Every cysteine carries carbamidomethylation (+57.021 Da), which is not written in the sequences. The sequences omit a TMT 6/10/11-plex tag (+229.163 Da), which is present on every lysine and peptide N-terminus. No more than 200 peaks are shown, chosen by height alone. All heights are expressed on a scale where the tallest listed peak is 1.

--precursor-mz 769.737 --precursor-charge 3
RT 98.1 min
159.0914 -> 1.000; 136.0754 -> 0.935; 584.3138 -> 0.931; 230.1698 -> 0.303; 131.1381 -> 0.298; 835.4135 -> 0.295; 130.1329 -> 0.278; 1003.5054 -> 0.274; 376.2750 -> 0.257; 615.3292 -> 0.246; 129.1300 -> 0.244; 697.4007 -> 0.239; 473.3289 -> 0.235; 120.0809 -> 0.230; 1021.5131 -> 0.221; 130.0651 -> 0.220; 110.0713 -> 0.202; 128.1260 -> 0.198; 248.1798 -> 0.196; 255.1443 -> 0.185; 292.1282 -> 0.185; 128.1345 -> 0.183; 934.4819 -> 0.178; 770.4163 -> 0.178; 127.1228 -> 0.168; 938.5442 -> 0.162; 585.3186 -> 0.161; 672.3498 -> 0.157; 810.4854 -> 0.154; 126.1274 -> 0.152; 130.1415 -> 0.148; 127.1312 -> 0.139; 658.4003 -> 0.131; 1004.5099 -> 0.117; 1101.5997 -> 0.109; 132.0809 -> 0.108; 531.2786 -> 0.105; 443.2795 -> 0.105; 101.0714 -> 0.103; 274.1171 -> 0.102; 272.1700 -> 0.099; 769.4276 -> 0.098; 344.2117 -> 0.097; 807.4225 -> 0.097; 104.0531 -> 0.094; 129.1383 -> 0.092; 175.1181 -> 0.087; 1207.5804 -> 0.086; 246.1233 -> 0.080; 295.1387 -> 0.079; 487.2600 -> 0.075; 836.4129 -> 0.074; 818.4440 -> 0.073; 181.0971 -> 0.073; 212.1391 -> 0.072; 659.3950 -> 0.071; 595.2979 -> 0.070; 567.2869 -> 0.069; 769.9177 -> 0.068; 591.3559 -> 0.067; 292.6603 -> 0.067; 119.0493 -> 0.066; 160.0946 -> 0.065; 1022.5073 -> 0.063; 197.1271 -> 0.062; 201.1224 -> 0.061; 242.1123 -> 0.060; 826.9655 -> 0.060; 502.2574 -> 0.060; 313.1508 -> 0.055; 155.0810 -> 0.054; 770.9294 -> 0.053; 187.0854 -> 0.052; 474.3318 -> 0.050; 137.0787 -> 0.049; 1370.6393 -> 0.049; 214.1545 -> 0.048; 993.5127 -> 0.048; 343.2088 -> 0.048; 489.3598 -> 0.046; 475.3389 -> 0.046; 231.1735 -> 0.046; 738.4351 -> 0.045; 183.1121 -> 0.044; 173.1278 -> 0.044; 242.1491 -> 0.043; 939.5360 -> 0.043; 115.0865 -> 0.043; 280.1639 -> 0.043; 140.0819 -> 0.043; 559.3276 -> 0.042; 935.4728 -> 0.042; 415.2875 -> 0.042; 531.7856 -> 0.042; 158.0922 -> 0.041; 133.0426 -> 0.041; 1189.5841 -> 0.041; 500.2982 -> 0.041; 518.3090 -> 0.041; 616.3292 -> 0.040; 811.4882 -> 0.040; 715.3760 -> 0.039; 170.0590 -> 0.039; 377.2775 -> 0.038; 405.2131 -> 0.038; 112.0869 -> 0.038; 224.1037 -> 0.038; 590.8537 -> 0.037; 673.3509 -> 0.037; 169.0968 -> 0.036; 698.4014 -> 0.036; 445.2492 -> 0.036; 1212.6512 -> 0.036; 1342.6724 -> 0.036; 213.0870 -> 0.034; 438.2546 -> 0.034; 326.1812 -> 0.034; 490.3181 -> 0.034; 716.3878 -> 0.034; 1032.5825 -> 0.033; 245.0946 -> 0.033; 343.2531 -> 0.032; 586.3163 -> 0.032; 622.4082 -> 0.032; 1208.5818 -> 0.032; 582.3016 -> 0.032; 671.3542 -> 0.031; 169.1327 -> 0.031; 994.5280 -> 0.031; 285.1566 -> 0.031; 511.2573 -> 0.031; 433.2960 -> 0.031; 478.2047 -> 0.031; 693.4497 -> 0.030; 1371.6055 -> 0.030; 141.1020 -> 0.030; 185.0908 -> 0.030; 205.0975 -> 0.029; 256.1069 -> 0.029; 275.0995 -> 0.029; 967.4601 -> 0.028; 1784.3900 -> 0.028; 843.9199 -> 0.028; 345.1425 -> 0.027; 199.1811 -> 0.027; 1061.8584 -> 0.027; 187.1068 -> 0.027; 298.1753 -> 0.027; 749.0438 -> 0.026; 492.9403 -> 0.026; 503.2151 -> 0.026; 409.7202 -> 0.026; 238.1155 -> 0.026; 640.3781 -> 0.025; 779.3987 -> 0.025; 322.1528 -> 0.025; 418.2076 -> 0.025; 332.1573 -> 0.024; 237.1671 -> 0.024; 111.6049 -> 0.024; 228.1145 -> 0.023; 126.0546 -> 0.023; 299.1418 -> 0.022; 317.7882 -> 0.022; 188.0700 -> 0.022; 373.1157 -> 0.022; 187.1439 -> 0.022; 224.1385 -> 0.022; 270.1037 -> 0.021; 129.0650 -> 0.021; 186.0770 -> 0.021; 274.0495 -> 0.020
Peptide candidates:
1. NVGNGYVSWYQLIPGSAPR	99%
Chemical formula: C103[13C]4H160N27[15N]O29; Calculated mass: 2306.2011 Da; Intensity explained: 55%; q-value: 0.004; Residues whose order the peaks leave open: N4-W9, G15-S16
Fragment assignments: 101.0714 = imm Q | 112.0869 = imm R-NH3 | 126.1274 = reporter ion | 127.1228 = reporter ion | 127.1312 = reporter ion | 128.1260 = reporter ion | 128.1345 = reporter ion | 129.1300 = reporter ion | 129.1383 = reporter ion | 130.1329 = reporter ion | 130.1415 = reporter ion | 131.1381 = reporter ion | 136.0754 = imm Y | 137.0787 = imm Y M+1 | 141.1020 = internal AP-CO | 155.0810 = internal PG | 158.0922 = y1-NH3 | 159.0914 = imm W | 160.0946 = imm W M+1 | 169.0968 = internal AP | 175.1181 = y1 | 187.1068 = internal VS | 214.1545 = internal QL-CO | 224.1037 = internal PGS-H2O | 230.1698 = cleaved tag | 231.1735 = cleaved tag M+1 | 242.1123 = internal PGS | 242.1491 = internal QL | 246.1233 = internal SW-CO | 255.1443 = y2-NH3 | 256.1069 = internal SW-H2O | 272.1700 = y2 | 274.1171 = internal SW | 292.1282 = internal YQ | 292.6603 = y6^2 | 313.1508 = internal PGSA | 326.1812 = y3-NH3 | 343.2088 = y3 | 344.2117 = b1 | 405.2131 = internal YQL | 415.2875 = a2 | 443.2795 = b2 | 478.2047 = internal WYQ | 487.2600 = y5 | 500.2982 = b3 | 567.2869 = y6-NH3 | 584.3138 = y6 | 585.3186 = y6 M+1 | 586.3163 = y6 M+2 | 697.4007 = y7 | 698.4014 = y7 M+1 | 810.4854 = y8 | 811.4882 = y8 M+1 | 938.5442 = y9 | 1003.5054 = b8-NH3 | 1004.5099 = b8-NH3 M+1 | 1101.5997 = y10 | 1189.5841 = b9-NH3

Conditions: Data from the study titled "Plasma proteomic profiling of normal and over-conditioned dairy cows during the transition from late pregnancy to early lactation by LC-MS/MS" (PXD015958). Organism: Bos taurus. Proteolysis: trypsin. Which instrument? Q Exactive Plus.